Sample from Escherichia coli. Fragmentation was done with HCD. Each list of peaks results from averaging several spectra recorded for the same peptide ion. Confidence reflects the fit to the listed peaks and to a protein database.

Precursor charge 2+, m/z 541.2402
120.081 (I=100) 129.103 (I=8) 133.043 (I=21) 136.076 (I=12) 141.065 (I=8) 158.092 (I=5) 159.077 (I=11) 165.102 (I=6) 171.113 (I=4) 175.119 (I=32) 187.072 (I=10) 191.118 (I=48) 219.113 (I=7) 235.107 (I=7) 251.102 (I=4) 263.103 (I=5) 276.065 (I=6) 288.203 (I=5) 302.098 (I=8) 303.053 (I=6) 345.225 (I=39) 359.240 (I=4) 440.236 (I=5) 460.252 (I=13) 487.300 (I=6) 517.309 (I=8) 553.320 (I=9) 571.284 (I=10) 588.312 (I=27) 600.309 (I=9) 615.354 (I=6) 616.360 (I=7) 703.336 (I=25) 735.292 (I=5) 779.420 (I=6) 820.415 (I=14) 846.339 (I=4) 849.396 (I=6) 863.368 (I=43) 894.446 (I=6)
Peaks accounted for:
175.119  y1
288.203  y2
345.225  y3
460.252  y4
588.312  y5
703.336  y6
863.368  y7
219.113  b2
158.092  y1-NH3
571.284  y5-NH3
846.339  y7-NH3
191.118  a2
171.113  int GI
276.065  int C[+57.0215]D
120.081  immonium F
133.043  immonium C(cam)
Suggested sequence: AFC[+57.0215]DQN[+0.9840]GIR
Certainty: 99%
Runners-up: none
Matched intensity: 69% | Backbone bonds with an ion: 7 of 8 | Source protein: L-2-hydroxyglutarate dehydrogenase (lhgD, P37339) | Location: 75-83 | Organism: Escherichia coli